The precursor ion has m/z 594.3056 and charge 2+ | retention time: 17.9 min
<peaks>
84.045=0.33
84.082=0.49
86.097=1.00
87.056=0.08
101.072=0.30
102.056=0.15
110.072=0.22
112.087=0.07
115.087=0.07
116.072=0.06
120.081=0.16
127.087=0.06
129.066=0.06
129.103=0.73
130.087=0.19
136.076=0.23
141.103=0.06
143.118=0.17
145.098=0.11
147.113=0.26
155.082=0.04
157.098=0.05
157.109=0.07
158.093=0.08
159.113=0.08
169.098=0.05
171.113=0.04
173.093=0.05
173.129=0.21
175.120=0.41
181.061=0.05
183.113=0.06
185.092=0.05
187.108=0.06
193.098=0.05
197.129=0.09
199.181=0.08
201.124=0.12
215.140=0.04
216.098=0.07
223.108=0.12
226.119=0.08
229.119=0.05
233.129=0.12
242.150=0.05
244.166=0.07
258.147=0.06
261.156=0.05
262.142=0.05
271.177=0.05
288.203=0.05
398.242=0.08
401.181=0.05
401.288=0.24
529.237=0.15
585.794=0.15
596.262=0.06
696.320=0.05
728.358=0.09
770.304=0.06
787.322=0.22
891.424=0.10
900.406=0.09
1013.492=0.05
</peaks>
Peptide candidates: {"RQEEEDLLR": 0.90}
Modifications: none
Formula: C48H82N16O19
Theoretical neutral mass: 1186.5942 Da
Mass error: +2.0 ppm
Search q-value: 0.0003
Measured neutral mass: 1186.597 Da
Peak labels:
ion	m/z
y1	175.120
y2	288.203
y3	401.288
b6	787.322
b7	900.406
b8	1013.492
y1-H2O	157.109
y1-NH3	158.093
y2-NH3	271.177
p-NH3^2+	585.794
imm E-H2O	84.045
imm L/I	86.097
imm Q	101.072
imm E	102.056
imm R-NH3	112.087

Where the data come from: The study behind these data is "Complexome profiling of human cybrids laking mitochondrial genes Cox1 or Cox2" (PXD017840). The biological material was derived from Homo sapiens. Sample conditions: run type: fraction series; strain: 143B osteosarcoma-derived cybrid; genotype: lacking mitochondrial MT-CO2 (Cox2); extract: blue-native gel slice, in-gel tryptic digest; fraction: 30. Digestion enzyme: trypsin. For these measurements the instrument was Q Exactive and fragmentation was done by HCD.